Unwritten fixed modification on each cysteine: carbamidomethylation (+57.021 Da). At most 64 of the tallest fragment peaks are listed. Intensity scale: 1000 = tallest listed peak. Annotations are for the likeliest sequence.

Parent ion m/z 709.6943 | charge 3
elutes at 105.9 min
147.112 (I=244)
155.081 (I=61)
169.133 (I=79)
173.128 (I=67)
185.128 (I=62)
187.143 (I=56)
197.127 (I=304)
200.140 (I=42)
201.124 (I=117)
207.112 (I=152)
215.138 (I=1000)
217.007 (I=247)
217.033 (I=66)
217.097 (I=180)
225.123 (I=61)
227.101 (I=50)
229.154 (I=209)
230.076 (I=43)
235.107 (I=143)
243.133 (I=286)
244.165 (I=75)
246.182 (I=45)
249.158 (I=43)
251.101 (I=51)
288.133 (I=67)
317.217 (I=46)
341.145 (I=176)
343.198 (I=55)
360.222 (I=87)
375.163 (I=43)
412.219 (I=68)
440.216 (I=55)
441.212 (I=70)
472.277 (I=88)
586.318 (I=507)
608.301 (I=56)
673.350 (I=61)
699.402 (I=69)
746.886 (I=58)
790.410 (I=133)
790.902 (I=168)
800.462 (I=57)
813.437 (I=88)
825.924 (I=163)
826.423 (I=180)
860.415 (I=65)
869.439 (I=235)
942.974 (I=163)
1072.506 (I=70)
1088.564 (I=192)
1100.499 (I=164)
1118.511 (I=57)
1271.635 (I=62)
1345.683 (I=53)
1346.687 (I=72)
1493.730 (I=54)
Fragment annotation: nothing assigned
Ranking: none found
Neutral mass: 2126.061 Da

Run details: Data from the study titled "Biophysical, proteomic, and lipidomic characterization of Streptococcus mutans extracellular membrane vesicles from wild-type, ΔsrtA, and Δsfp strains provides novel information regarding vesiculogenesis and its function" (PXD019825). The sample was prepared from Streptococcus mutans serotype C. Sample conditions: material: cytoplasmic membrane; medium: Terleckyj defined medium; genotype: srtA deletion. Proteins were digested with trypsin. Spectra were acquired on Q Exactive HF.